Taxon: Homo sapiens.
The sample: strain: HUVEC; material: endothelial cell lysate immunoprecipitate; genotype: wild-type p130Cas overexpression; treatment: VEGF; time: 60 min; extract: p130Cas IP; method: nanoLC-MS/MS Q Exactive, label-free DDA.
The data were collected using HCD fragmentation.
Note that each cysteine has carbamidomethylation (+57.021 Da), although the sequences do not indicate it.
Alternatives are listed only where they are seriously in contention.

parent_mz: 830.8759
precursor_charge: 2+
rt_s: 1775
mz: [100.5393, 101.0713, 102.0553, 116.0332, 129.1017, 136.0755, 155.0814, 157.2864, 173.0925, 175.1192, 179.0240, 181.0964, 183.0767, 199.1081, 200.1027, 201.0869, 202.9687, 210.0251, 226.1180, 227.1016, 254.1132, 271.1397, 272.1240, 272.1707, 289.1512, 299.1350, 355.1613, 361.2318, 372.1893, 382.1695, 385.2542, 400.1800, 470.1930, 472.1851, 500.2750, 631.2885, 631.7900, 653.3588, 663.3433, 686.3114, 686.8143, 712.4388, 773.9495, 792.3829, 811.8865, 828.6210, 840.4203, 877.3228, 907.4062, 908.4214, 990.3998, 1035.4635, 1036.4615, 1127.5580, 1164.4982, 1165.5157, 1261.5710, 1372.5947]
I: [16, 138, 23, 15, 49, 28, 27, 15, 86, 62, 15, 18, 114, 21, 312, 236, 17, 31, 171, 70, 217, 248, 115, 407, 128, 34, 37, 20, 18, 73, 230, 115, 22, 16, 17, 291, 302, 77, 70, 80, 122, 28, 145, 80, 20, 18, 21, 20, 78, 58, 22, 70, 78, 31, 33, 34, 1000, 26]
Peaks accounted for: {"imm Q": 101.0713, "a1": 102.0553, "imm Y": 136.0755, "a2": 173.0925, "y1": 175.1192, "b2-H2O": 183.0767, "internal PE-CO": 199.1081, "internal AQ": 200.1027, "b2": 201.0869, "internal QP": 226.1180, "internal PE": 227.1016, "b3-H2O": 254.1132, "internal AAQ": 271.1397, "b3": 272.1240, "y2": 272.1707, "internal QPE": 355.1613, "a4": 372.1893, "b4-H2O": 382.1695, "y3": 385.2542, "b4": 400.1800, "y4": 500.2750, "y10++": 631.2885, "y10++ iso1": 631.7900, "y5": 663.3433, "y11-H2O++": 686.3114, "y11-NH3++": 686.8143, "y6": 792.3829, "y7": 907.4062, "y8": 1035.4635, "y8 iso1": 1036.4615, "y9": 1164.4982, "y10": 1261.5710, "y11-NH3": 1372.5947}
Peptide matches:
  EAAQPEQDEYDIPR [very strong, 99%]
Modifications: none | Molecular formula: C70H105N19O28 | Calculated monoisotopic mass: 1659.7376 Da | Explained intensity: 85% | Cleavages seen: 12 of 13 | From protein: Breast cancer anti-estrogen resistance protein 1 (BCAR1, P56945) | Protein positions: 225-238 | Observed mass: 1659.737 Da